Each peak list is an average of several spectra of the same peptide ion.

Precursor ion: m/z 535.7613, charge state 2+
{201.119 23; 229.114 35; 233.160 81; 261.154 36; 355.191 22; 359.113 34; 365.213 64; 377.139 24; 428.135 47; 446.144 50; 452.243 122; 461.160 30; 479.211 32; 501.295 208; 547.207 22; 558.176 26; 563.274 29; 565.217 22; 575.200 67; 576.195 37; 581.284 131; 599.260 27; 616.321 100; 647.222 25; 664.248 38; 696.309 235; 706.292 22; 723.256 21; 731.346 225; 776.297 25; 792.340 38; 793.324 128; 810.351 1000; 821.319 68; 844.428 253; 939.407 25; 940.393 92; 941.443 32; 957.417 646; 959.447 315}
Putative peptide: IFNDESFAK [0.99]
PTMs: none
Chemical formula: C49H71N11O16
Calculated monoisotopic mass: 1069.5080 Da
Order not shown by the fragments: F7-K9
Peak labels:
y7	810.351
y8	957.417
y6	696.309
y5	581.284
y7-NH3	793.324
y4	452.243
y8-NH3	940.393
a2	233.160
y3	365.213
internal-NDES	446.144
y7-H2O	792.340
b2	261.154
internal-NDE	359.113
y8^2+	479.211
y5-H2O	563.274
y8-H2O	939.407
internal-FND	377.139
y2-NH3	201.119
b6	706.292

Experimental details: Origin (species): Zea mays. Precursor fragmentation: CID.